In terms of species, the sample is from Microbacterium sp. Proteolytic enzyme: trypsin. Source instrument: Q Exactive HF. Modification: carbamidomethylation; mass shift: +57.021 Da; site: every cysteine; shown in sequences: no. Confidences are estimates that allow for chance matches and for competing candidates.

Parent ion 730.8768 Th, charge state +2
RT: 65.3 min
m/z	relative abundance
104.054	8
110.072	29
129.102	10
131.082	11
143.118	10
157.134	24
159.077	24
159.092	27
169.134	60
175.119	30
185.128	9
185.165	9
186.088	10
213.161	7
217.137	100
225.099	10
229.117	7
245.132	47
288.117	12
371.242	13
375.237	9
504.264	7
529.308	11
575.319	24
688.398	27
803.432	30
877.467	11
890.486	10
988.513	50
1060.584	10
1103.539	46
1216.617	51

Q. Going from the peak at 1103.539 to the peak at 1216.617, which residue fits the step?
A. A difference of 113.078 is observed; it matches leucine or isoleucine (L/I), residue mass 113.084.

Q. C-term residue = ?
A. R (arginine).

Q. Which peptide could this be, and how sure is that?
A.
  IMLDGQDIAEVTR (99%)

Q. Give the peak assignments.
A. imm(M) at 104.054, int. IA-CO at 157.134, y1 at 175.119, int. IA at 185.128, int. GQ at 186.088, a2 at 217.137, b2 at 245.132, y3 at 375.237, y5 at 575.319, y6 at 688.398, y7 at 803.432, y9 at 988.513, y10 at 1103.539, y11 at 1216.617

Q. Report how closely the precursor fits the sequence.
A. Error +3.4 ppm vs. calculated m/z 730.8743.

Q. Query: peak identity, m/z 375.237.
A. The identity of the m/z 375.237 peak is y3: the last 3 residues (VTR), charge 1+.

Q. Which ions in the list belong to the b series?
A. b2.